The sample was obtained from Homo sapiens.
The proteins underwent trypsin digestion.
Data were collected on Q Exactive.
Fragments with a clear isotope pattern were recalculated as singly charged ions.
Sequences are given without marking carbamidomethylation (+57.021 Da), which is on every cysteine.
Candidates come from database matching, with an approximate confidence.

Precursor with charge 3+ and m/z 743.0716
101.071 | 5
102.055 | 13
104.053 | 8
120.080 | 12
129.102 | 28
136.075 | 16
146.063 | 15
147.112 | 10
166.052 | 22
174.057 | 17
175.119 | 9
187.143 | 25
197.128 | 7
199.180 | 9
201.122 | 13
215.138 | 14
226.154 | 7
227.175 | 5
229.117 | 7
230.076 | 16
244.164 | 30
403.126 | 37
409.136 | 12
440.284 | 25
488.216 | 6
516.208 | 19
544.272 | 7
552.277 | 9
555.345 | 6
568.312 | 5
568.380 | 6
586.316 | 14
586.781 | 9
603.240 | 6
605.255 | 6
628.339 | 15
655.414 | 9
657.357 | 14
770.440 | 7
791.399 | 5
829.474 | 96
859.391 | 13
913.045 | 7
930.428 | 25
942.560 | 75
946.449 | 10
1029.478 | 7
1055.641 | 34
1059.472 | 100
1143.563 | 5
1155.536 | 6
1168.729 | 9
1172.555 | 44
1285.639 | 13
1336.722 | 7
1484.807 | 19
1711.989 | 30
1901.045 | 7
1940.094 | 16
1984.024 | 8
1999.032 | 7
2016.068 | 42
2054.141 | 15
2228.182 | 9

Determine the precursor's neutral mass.
It is 2226.193 Da, since (m/z − 1.00728) × 3 gives that value.

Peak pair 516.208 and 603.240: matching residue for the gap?
Difference 87.032, in line with serine (S) (residue mass 87.032).

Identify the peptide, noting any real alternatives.
[Acetyl]-MNDISQKAEILLSSSKPVPK [near certain]

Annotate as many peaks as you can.
101.071: Q immonium, 102.055: E immonium, 104.053: M immonium, 129.102: y1-18, 146.063: a1, 147.112: y1, 174.057: b1, 197.128: internal-PV, 199.180: internal-IL-28, 201.122: internal-IS, 226.154: y2-18, 227.175: internal-IL, 229.117: internal-DI, 230.076: internal-ND, 244.164: y2, 403.126: b3, 440.284: y4, 488.216: a4, 516.208: b4, 568.380: y5, 586.781: b10^2+, 603.240: b5, 655.414: y6, 829.474: y8, 859.391: b7, 913.045: y17^2+, 930.428: b8, 942.560: y9, 1055.641: y10, 1059.472: b9, 1155.536: b10-17, 1168.729: y11, 1172.555: b10, 1285.639: b11, 1711.989: y16, 1940.094: y18, 1984.024: b18, 2054.141: y19

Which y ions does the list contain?
y1, y2, y4, y5, y6, y8, y9, y10, y11, y16, y17, y18 and y19.